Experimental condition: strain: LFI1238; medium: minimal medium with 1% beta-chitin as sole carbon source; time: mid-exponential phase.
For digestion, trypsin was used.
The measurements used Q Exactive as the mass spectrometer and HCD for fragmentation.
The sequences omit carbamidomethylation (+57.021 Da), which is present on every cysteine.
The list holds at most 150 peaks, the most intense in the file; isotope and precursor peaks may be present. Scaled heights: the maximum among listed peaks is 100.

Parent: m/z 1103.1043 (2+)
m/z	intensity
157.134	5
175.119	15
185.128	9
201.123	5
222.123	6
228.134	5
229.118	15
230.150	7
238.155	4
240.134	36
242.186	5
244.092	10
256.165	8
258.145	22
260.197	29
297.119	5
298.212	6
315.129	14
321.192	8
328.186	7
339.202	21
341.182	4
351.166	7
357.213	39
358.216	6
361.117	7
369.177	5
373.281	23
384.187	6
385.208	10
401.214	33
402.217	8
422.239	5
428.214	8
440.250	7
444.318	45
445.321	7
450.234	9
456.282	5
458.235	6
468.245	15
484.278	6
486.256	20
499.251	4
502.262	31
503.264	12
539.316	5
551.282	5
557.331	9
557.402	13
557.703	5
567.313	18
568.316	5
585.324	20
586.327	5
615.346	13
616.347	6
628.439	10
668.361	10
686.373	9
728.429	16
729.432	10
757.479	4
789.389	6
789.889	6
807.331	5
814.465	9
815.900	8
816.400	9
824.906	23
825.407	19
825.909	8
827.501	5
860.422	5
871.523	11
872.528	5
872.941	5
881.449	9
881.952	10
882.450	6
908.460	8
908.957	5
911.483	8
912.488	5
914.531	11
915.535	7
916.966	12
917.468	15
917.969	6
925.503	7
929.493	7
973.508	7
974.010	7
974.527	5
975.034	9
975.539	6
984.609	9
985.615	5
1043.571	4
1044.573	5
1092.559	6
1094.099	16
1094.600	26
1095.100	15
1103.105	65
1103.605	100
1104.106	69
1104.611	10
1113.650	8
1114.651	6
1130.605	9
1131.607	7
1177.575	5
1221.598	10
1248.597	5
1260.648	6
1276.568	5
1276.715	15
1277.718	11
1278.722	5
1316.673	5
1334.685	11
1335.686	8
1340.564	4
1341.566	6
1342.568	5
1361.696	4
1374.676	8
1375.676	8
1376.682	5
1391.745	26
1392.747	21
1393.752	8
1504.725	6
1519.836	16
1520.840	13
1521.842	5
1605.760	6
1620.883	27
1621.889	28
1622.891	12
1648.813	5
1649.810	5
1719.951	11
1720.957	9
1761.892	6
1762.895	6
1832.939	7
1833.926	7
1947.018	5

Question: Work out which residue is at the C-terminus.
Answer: It is lysine (K).

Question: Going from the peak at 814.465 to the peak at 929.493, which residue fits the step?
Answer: For a gap of 115.028, the match is aspartate (D), with residue mass 115.027.

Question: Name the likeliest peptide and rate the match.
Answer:
* EKVEVTKDYEINEAIALLK: 99%

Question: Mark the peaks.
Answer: 260.197 y2, 373.281 y3, 444.318 y4, 557.402 y5, 628.439 y6, 757.479 y7, 871.523 y8, 984.609 y9, 1113.650 y10, 557.331 y10^2, 1276.715 y11, 1391.745 y12, 1519.836 y13, 1620.883 y14, 1719.951 y15, 974.527 y17^2, 258.145 b2, 357.213 b3, 486.256 b4, 585.324 b5, 686.373 b6, 814.465 b7, 929.493 b8, 1092.559 b9, 1221.598 b10, 1334.685 b11, 789.389 b13^2, 1648.813 b14, 824.906 b14^2, 1761.892 b15, 881.449 b15^2, 1832.939 b16, 916.966 b16^2, 973.508 b17^2, 242.186 y2-H2O, 240.134 b2-H2O, 339.202 b3-H2O, 468.245 b4-H2O, 567.313 b5-H2O, 668.361 b6-H2O, 911.483 b8-H2O, 1316.673 b11-H2O, 815.900 b14-H2O^2, 816.400 b14-NH3^2, 872.941 b15-NH3^2, 908.460 b16-NH3^2, 230.150 a2, 1094.099 prec-H2O^2, 1094.600 prec-NH3^2, 1103.105 prec^2, 157.134 int(AI-CO), 185.128 int(AI), 201.123 int(VT), 228.134 int(IN), 229.118 int(VE), 244.092 int(NE), 256.165 int(AIA), 297.119 int(NEA-H2O), 298.212 int(IAL), 315.129 int(NEA), 328.186 int(VEV), 385.208 int(EAIA), 428.214 int(INEA), 456.282 int(KVEV), 358.216 b3 13C, 445.321 y4 13C, 568.316 b5-H2O 13C, 586.327 b5 13C, 789.889 b13^2 13C, 825.407 b14^2 13C, 825.909 b14^2 13C2, 872.528 y8 13C, 881.952 b15^2 13C, 882.450 b15^2 13C2, 908.957 b16-NH3^2 13C, 912.488 b8-H2O 13C, 917.468 b16^2 13C, 917.969 b16^2 13C2, 974.010 b17^2 13C, 975.034 y17^2 13C, 975.539 y17^2 13C2, 985.615 y9 13C, 1095.100 prec-NH3^2 13C, 1103.605 prec^2 13C, 1104.106 prec^2 13C2, 1104.611 prec^2 13C3, 1114.651 y10 13C, 1277.718 y11 13C, 1278.722 y11 13C2, 1335.686 b11 13C, 1392.747 y12 13C, 1393.752 y12 13C2, 1520.840 y13 13C, 1521.842 y13 13C2, 1621.889 y14 13C, 1622.891 y14 13C2, 1649.810 b14 13C, 1720.957 y15 13C, 1762.895 b15 13C
Further peaks fit a co-eluting peptide: M(+15.99)RGETSECM(+15.99)LLCAETEDESESVLLTPER (3+, m/z 1102.15): 175.119 y1, 401.214 y3, 502.262 y4, 615.346 y5, 728.429 y6, 807.331 b7, 827.501 y7, 914.531 y8, 1043.571 y9, 1130.605 y10, 1340.564 b11, 1374.676 y12